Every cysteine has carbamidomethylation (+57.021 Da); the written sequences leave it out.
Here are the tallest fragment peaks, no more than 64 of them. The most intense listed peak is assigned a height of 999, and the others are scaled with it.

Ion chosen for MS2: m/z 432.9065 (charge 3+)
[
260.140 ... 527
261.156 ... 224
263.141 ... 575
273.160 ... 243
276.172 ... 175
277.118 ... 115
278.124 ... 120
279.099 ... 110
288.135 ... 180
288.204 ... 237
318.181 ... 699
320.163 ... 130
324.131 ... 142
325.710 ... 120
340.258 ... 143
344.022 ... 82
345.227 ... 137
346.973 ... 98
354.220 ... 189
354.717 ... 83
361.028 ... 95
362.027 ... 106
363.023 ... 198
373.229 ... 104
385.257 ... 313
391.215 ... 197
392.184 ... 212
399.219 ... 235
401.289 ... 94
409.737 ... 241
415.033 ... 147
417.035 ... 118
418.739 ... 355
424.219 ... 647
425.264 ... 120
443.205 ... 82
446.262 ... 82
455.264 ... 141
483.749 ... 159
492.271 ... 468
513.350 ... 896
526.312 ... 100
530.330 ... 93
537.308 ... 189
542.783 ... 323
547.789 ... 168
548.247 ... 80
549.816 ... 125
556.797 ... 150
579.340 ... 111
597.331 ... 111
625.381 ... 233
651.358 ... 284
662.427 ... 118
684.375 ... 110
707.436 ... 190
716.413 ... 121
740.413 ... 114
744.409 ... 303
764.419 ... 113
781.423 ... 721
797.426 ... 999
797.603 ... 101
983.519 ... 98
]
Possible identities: {"LVTWGDVTHLR": "99%"}
Molecular formula: C59H93N17O16
Error: -0.7 ppm
Intensity explained: 18%
Bonds covered: 8 of 10
Protein match: Alpha-ribazole-5'-phosphate phosphatase (cobC, Q1D982)
Taxon: Myxococcus xanthus
Order not fixed by the main ion series: L1-V2, L10-R11
Peaks accounted for:
288.20	y2
425.26	y3
526.31	y4
625.38	y5
740.41	y6
797.43	y7
399.22	y7 2+
983.52	y8
542.78	y9 2+
483.75	y8-NH3 2+

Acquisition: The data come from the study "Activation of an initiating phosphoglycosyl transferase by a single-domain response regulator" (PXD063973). Organism(s): Myxococcus xanthus DK 1622. Conditions of this sample: strain: DK1622 background; material: cells. Protein digestion was performed with trypsin. Which instrument and fragmentation? Orbitrap Exploris 480 and HCD.